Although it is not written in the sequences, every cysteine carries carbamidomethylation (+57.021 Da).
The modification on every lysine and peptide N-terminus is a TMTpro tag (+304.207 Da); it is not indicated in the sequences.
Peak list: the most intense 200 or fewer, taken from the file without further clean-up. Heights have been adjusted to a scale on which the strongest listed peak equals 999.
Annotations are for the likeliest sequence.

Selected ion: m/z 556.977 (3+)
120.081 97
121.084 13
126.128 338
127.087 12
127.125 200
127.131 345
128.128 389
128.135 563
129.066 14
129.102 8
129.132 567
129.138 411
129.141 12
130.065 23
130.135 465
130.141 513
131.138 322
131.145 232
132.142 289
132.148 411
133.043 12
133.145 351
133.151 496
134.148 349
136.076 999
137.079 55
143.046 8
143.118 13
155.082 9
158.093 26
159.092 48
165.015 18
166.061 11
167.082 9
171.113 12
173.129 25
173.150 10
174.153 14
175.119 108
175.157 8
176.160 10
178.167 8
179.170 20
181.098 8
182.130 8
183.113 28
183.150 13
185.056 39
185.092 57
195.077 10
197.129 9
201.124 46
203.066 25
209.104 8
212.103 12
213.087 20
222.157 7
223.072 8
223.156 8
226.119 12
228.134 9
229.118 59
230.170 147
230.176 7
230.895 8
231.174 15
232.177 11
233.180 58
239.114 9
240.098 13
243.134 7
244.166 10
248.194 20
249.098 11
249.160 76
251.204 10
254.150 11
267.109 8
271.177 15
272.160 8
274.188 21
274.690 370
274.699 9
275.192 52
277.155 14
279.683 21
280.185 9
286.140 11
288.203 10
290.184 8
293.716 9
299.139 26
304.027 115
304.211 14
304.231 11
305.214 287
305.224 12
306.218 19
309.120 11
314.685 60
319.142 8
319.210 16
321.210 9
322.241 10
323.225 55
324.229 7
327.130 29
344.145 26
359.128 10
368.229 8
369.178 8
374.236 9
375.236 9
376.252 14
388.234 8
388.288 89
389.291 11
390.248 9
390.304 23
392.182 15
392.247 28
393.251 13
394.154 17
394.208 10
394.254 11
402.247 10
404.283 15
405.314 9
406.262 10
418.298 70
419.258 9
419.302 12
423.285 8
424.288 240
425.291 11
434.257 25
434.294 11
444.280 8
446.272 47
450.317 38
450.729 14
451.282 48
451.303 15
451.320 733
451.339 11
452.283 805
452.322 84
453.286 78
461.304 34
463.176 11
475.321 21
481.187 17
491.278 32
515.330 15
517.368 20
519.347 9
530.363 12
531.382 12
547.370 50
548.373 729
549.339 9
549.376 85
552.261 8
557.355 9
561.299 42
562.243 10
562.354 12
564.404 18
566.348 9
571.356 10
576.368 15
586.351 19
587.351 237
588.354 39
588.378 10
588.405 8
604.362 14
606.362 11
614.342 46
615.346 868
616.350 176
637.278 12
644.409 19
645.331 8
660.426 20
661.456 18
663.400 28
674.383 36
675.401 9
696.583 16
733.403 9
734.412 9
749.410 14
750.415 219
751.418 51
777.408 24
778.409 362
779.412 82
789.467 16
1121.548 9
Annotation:
imm(F)	120.08
imm(F)+i	121.08
reporter ion	126.13
reporter ion	127.13
reporter ion	127.13
reporter ion	128.13
reporter ion	128.14
reporter ion	129.13
reporter ion	129.14
reporter ion	129.14
reporter ion	130.14
reporter ion	130.14
reporter ion	131.14
reporter ion	131.15
reporter ion	132.14
reporter ion	132.15
reporter ion	133.15
reporter ion	133.15
reporter ion	134.15
imm(Y)	136.08
imm(Y)+i	137.08
DP-CO internal	185.09
ID-CO internal	201.12
DP internal	213.09
ID internal	229.12
YI-CO internal	249.16
y2(2+)	274.69
y2(2+)+i	275.19
YI internal	277.16
cleaved tag	305.21
cleaved tag+i	306.22
IDD internal	344.15
YID internal	392.18
a1	424.29
a1+i	425.29
y1-NH3	434.29
y1	451.32
b1	452.28
y1+i	452.32
b1+i	453.29
y2-H2O	530.36
y2	548.37
y2+i	549.38
a2	587.35
a2+i	588.35
b2	615.35
b2+i	616.35
y3	663.40
a3	750.42
a3+i	751.42
b3	778.41
b3+i	779.41
b6	1121.55
Leading candidate: FYYIDDPK
Est. probability: 95%
Chemical formula: C68[13C]14H119N11[15N]4O21
Calculated monoisotopic mass: 1667.9056 Da
Share of listed intensity explained: 83%
Bond coverage: 6 of 7
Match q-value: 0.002
Source protein: Complement C3 (C3, A6KQR3)
Protein's organism: Rattus norvegicus
Neutral mass: 1667.909 Da

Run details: The sample was prepared from Rattus norvegicus. Male Wistar rats were fed the direct thyroid toxicant propylthiouracil or the indirect toxicant phenytoin at two doses for 2 or 4 weeks, or 4 weeks plus 2 weeks recovery, with vehicle-diet controls, to study thyroid toxicity by multi-omics. Liver and thyroid proteomes were measured in TMTpro 16-plex mixes, each combining treatment groups, controls and a pooled reference. The runs here are the two fractions of one liver TMT mix. Conditions of this sample: strain: Wistar (RjHan:WI), male; material: liver; fraction: 2. Protease: trypsin. Spectra were acquired by HCD fragmentation; the instrument was Q Exactive HF.